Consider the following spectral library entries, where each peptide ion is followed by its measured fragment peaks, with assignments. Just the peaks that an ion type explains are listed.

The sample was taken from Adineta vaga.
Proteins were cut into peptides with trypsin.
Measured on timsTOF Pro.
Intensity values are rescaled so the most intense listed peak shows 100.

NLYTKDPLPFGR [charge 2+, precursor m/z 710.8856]
391.197/7 b3
476.267/6 y4
492.248/4 b4
686.401/47 y6
717.357/4 b6-H2O
735.369/13 b6
801.427/17 y7
929.518/11 y8
1030.570/18 y9
1193.632/17 y10
1420.759/100 p
Certainty: 99%

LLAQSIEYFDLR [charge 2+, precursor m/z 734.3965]
227.177/3 b2
287.135/9 AQS internal
288.203/16 y2
298.212/6 b3
313.188/4 LAQ internal
330.168/7 SIE internal
403.235/5 y3
426.273/6 b4
495.293/4 b5-H2O
496.281/4 b5-NH3
550.298/12 y4
608.372/5 b6-H2O
696.341/8 y5-NH3
713.363/49 y5
824.394/4 y6-H2O
825.378/6 y6-NH3
842.406/73 y6
955.487/49 y7
1024.519/5 y8-H2O
1042.521/100 y8
1152.570/13 y9-H2O
1153.551/14 y9-NH3
1170.575/12 y9
1223.604/6 y10-H2O
1241.618/49 y10
1354.695/4 y11
Certainty: 99%

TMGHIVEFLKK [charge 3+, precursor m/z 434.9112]
275.206/19 y2
308.170/21 GHI internal
357.552/11 y9+++
376.187/12 VEF internal
439.212/13 MGHI internal
489.275/15 IVEF internal
507.315/34 y8++
512.264/18 a5
535.364/34 y4
540.264/40 b5
621.317/11 b6-H2O
639.326/22 b6
664.407/64 y5
763.471/70 y6
768.368/44 b7
876.558/100 y7
1070.637/83 y9
1201.682/75 y10
Certainty: 99%

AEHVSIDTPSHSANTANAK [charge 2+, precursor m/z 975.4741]
338.146/4 b3
437.213/3 b4
524.245/3 b5
618.319/2 y6
637.326/2 b6
752.353/5 b7
853.406/1 b8
854.406/1 b8 M+1
1097.538/1 y11
1749.854/2 y17
1803.826/2 b18
1949.932/100 p
Certainty: 99%